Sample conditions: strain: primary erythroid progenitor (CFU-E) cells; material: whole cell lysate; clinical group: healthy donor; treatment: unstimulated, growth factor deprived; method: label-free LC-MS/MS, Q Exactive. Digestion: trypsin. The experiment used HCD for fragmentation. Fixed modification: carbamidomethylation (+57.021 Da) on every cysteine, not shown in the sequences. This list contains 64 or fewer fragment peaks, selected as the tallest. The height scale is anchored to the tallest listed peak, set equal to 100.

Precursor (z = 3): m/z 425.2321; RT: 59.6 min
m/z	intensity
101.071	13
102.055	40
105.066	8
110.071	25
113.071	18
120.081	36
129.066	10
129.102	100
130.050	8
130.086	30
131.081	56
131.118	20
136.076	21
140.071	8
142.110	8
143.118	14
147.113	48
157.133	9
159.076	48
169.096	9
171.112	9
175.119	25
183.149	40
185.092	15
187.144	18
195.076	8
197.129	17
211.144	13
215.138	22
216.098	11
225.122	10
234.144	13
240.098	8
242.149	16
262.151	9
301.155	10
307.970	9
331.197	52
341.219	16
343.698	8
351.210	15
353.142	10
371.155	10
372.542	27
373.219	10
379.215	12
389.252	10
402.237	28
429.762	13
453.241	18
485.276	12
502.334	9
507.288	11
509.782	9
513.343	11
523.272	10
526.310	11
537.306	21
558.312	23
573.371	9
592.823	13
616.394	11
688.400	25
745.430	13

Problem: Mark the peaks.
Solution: y1 +K (147.113); y2 +S (234.144); y3 +P (331.197); y4 +A (402.237); y8++ (453.241); y9++ +I (509.782); y10++ +P (558.312); y10+++ (372.542); b2 +AS (159.076); y1-H2O (129.102); y1-NH3 (130.086); y10-CH4SO++ (526.310); y11-H2O++ (592.823); a2 (131.081)

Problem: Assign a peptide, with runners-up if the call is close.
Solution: ASPIKM(+15.99)DLAPSK 99%